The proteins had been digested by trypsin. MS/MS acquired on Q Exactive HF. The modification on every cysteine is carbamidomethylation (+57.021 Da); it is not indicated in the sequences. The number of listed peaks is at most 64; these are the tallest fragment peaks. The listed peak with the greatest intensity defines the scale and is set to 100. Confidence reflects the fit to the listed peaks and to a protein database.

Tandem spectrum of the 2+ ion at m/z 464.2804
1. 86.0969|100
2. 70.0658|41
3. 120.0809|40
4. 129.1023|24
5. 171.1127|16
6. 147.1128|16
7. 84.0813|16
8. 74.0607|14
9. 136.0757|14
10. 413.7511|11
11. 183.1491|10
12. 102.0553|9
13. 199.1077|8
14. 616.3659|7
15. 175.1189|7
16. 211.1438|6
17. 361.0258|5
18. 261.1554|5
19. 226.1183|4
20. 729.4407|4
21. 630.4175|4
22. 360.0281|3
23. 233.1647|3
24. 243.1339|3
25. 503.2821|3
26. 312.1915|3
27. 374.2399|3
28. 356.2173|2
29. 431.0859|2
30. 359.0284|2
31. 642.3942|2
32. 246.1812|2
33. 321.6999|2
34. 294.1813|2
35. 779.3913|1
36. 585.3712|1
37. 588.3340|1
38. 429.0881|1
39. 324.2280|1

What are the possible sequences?
#1 TPLLELNK	99%

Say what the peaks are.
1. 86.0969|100 imm. L/I
2. 70.0658|41 imm. P
3. 120.0809|40 ?
4. 129.1023|24 y1-H2O
5. 171.1127|16 a2
6. 147.1128|16 y1
7. 84.0813|16 imm. K-NH3
8. 74.0607|14 a1
9. 136.0757|14 ?
10. 413.7511|11 y7++
11. 183.1491|10 PL-CO internal
12. 102.0553|9 imm. E
13. 199.1077|8 b2
14. 616.3659|7 y5
15. 175.1189|7 ?
16. 211.1438|6 PL internal
17. 361.0258|5 ?
18. 261.1554|5 y2
19. 226.1183|4 ?
20. 729.4407|4 ?
21. 630.4175|4 ?
22. 360.0281|3 ?
23. 233.1647|3 ?
24. 243.1339|3 LE internal
25. 503.2821|3 y4
26. 312.1915|3 b3
27. 374.2399|3 y3
28. 356.2173|2 LLE internal
29. 431.0859|2 ?
30. 359.0284|2 ?
31. 642.3942|2 ?
32. 246.1812|2 ?
33. 321.6999|2 ?
34. 294.1813|2 b3-H2O
35. 779.3913|1 ?
36. 585.3712|1 ?
37. 588.3340|1 ?
38. 429.0881|1 ?
39. 324.2280|1 PLL internal

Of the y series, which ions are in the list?
y1, y2, y3, y4, y5 and y7.

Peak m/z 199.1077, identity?
m/z: 199.1077 | Ion: b2 | Description: the first 2 residues (TP), charge 1+

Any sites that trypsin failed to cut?
None were missed.